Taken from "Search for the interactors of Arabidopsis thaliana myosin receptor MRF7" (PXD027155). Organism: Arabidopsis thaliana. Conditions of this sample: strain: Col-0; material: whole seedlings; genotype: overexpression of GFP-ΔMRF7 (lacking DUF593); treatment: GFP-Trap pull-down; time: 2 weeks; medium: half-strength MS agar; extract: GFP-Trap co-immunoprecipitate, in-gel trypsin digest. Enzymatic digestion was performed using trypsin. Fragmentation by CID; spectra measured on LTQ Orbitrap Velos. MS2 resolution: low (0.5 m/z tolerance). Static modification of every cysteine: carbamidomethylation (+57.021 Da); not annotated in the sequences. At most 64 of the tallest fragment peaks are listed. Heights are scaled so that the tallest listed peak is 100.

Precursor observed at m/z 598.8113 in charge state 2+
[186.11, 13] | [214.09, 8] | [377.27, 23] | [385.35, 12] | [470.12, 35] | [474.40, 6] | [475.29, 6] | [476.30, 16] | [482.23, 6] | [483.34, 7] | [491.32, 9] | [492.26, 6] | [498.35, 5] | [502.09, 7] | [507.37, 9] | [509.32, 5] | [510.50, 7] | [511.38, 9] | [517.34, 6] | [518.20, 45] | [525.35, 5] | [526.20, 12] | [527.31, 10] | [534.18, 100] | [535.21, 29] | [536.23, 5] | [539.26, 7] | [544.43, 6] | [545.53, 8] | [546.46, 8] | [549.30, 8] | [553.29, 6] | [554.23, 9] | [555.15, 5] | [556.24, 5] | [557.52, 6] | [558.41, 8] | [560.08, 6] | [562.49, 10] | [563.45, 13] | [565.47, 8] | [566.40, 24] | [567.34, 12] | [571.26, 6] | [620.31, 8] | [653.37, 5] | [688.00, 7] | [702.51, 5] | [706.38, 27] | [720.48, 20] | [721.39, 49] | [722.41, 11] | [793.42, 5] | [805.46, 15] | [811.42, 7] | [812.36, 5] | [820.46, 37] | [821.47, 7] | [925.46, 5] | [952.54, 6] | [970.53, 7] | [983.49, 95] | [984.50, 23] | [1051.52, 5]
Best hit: NVYVTESGSLK
Est. probability: 0.99
Monoisotopic mass: 1195.6085 Da | Precursor mass error: -0.4 ppm | Observed mass: 1195.608 Da
Peak labels: 186.11: a2, 214.09: b2, 377.27: b3, 476.30: b4, 491.32: y5, 549.30: a5, 620.31: y6, 706.38: b6, 721.39: y7, 722.41: y7+i, 793.42: b7, 820.46: y8, 821.47: y8+i, 983.49: y9, 984.50: y9+i